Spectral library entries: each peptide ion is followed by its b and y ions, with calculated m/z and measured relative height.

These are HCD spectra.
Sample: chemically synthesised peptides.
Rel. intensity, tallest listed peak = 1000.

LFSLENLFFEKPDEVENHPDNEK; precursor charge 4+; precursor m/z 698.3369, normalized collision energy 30
(147.11 120) [y1]
(261.16 708) [b2]
(276.16 14) [y2]
(348.19 218) [b3]
(370.17 49) [y6^2]
(390.20 108) [y3]
(427.19 86) [y7^2]
(541.25 67) [y9^2]
(590.32 43) [b5]
(602.28 366) [y5]
(605.77 47) [y10^2]
(609.61 31) [y15^3]
(658.63 87) [y16^3]
(696.33 42) [y17^3]
(704.36 59) [b6]
(711.81 227) [y12^2]
(734.34 199) [y18^3]
(739.34 41) [y6]
(775.86 139) [y13^2]
(777.36 317) [y19^3]
(815.05 182) [y20^3]
(839.06 121) [b21^3]
(840.38 99) [y14^2]
(844.06 1000) [y21^3]
(853.38 56) [y7]
(893.09 146) [y22^3]
(913.91 258) [y15^2]
(982.42 42) [y8]
(987.45 365) [y16^2]
(1043.99 100) [y17^2]
(1101.01 102) [y18^2]
(1165.53 107) [y19^2]
(1422.61 65) [y12]

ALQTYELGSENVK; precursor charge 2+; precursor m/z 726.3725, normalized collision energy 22
(147.11 179) [y1]
(185.13 279) [b2]
(246.18 55) [y2]
(313.19 454) [b3]
(360.22 97) [y3]
(414.23 305) [b4]
(489.27 63) [y4]
(576.30 142) [y5]
(577.30 235) [b5]
(633.32 934) [y6]
(634.31 1000) [y11^2]
(690.85 84) [y12^2]
(706.34 311) [b6]
(746.40 499) [y7]
(819.42 253) [b7]
(875.45 709) [y8]
(876.45 485) [b8]
(1038.51 380) [y9]
(1139.56 674) [y10]
(1267.62 99) [y11]

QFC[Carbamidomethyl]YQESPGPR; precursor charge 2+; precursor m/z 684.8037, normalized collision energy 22
(175.12 15) [y1]
(272.17 51) [y2]
(276.13 401) [b2]
(329.19 84) [y3]
(426.25 1000) [y4]
(436.16 217) [b3]
(467.22 69) [y8^2]
(513.28 938) [y5]
(547.24 462) [y9^2]
(599.23 160) [b4]
(620.77 139) [y10^2]
(642.32 854) [y6]
(727.29 50) [b5]
(770.38 809) [y7]
(856.33 98) [b6]
(933.44 774) [y8]
(943.36 86) [b7]
(1093.47 863) [y9]
(1240.54 60) [y10]

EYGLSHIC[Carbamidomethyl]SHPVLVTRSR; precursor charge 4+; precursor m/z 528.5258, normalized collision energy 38
(175.12 128) [y1]
(262.15 37) [y2]
(309.69 16) [y5^2]
(309.86 83) [y8^3]
(366.23 150) [y6^2]
(415.76 149) [y7^2]
(437.90 43) [y11^3]
(464.29 1000) [y8^2]
(475.60 14) [y12^3]
(519.30 49) [y4]
(521.28 184) [y13^3]
(532.82 79) [y9^2]
(550.29 103) [y14^3]
(576.34 129) [y10^2]
(607.00 62) [y16^3]
(618.37 62) [y5]
(656.35 562) [y11^2]
(661.35 15) [y17^3]
(712.89 514) [y12^2]
(731.45 126) [y6]
(781.42 78) [y13^2]
(824.94 40) [y14^2]
(927.57 99) [y8]

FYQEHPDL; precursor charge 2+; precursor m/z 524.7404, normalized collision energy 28
(132.10 33) [y1]
(247.13 39) [y2]
(311.14 369) [b2]
(344.18 551) [y3]
(353.15 4) [b5^2]
(369.67 37) [y6^2]
(401.68 2) [b6^2]
(439.20 74) [b3]
(451.21 199) [y7^2]
(459.19 61) [b7^2]
(481.24 252) [y4]
(568.24 30) [b4]
(610.28 263) [y5]
(705.30 83) [b5]
(738.34 1000) [y6]
(802.35 5) [b6]
(901.41 600) [y7]
(917.38 24) [b7]

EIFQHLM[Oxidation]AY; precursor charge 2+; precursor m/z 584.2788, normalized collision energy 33
(182.08 1000) [y1]
(243.13 222) [b2]
(253.12 459) [y2]
(400.15 91) [y3]
(458.22 22) [b7^2]
(463.22 26) [y7^2]
(513.24 47) [y4]
(518.26 26) [b4]
(650.30 308) [y5]
(655.32 147) [b5]
(768.40 172) [b6]
(778.36 86) [y6]
(915.44 190) [b7]
(925.42 538) [y7]
(986.48 88) [b8]

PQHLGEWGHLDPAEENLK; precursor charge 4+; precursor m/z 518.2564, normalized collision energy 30
(147.11 135) [y1]
(182.09 17) [b3^2]
(226.12 97) [b2]
(238.63 30) [b4^2]
(260.20 50) [y2]
(267.15 58) [b5^2]
(331.67 98) [b6^2]
(348.17 68) [b9^3]
(363.18 243) [b3]
(374.24 68) [y3]
(385.86 29) [b10^3]
(400.71 365) [y7^2]
(424.20 1000) [b11^3]
(424.71 21) [b7^2]
(453.22 28) [b8^2]
(456.55 66) [b12^3]
(458.22 48) [y8^2]
(476.26 37) [b4]
(480.23 26) [b13^3]
(503.28 163) [y4]
(521.75 195) [b9^2]
(523.25 79) [b14^3]
(533.28 27) [b5]
(583.30 31) [y10^2]
(611.81 72) [y11^2]
(632.33 334) [y5]
(635.80 563) [b11^2]
(662.33 76) [b6]
(684.33 118) [b12^2]
(703.36 144) [y6]
(704.85 66) [y12^2]
(719.85 95) [b13^2]
(769.37 24) [y13^2]
(784.37 57) [b14^2]
(797.88 99) [y14^2]
(800.41 457) [y7]
(848.89 36) [b15^2]
(905.43 67) [b8]
(915.44 75) [y8]

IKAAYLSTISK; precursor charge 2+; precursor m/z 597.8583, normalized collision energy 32
(147.11 76) [y1]
(234.14 260) [y2]
(242.19 373) [b2]
(313.22 148) [b3]
(347.23 93) [y3]
(384.26 39) [b4]
(448.28 103) [y4]
(524.81 2) [b10^2]
(535.31 212) [y5]
(541.32 698) [y10^2]
(547.32 50) [b5]
(648.39 169) [y6]
(660.41 21) [b6]
(747.44 9) [b7]
(811.46 209) [y7]
(848.49 38) [b8]
(882.49 297) [y8]
(953.53 1000) [y9]
(961.57 15) [b9]
(1048.60 5) [b10]
(1081.63 45) [y10]

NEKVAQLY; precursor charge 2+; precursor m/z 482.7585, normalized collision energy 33
(182.08 1000) [y1]
(244.09 90) [b2]
(295.17 269) [y2]
(335.68 33) [b6^2]
(372.19 52) [b3]
(423.22 15) [y3]
(471.26 120) [b4]
(542.29 123) [b5]
(670.35 347) [b6]
(721.42 104) [y6]
(783.44 140) [b7]
(850.47 13) [y7]

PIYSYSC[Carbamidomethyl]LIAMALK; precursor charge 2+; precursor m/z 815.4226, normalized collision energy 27
(147.11 93) [y1]
(211.14 964) [b2]
(260.20 101) [y2]
(331.23 169) [y3]
(374.21 384) [b3]
(461.24 253) [b4]
(462.27 145) [y4]
(533.31 302) [y5]
(585.31 61) [y10^2]
(624.30 73) [b5]
(646.40 140) [y6]
(710.35 156) [y12^2]
(711.33 52) [b6]
(759.48 88) [y7]
(766.90 18) [y13^2]
(871.37 16) [b7]
(919.51 236) [y8]
(984.45 84) [b8]
(1006.54 689) [y9]
(1097.53 90) [b9]
(1168.57 106) [b10]
(1169.61 433) [y10]
(1256.64 675) [y11]
(1299.61 38) [b11]
(1370.65 38) [b12]
(1419.70 1000) [y12]
(1532.79 57) [y13]

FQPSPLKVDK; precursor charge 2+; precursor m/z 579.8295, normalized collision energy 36
(147.11 203) [y1]
(262.14 56) [y2]
(276.13 470) [b2]
(350.22 112) [y6^2]
(361.21 116) [y3]
(442.27 172) [y8^2]
(489.30 242) [y4]
(699.44 791) [y6]
(786.47 160) [y7]
(883.52 1000) [y8]

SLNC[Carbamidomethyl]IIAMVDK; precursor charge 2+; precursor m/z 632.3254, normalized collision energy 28
(147.11 79) [y1]
(201.12 443) [b2]
(262.14 250) [y2]
(315.17 135) [b3]
(338.69 4) [y6^2]
(361.21 201) [y3]
(475.25 39) [y8^2]
(492.25 215) [y4]
(532.27 373) [y9^2]
(563.29 611) [y5]
(588.28 76) [b5]
(588.81 37) [y10^2]
(676.37 1000) [y6]
(701.37 34) [b6]
(772.40 27) [b7]
(789.45 656) [y7]
(903.44 20) [b8]
(949.48 542) [y8]
(1002.51 9) [b9]
(1063.53 868) [y9]

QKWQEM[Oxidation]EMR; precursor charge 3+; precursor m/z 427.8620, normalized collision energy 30
(175.12 859) [y1]
(222.12 226) [b3^2]
(306.16 935) [y2]
(435.20 1000) [y3]
(443.24 146) [b3]
(577.26 144) [y8^2]
(582.24 334) [y4]
(711.28 216) [y5]
(839.34 179) [y6]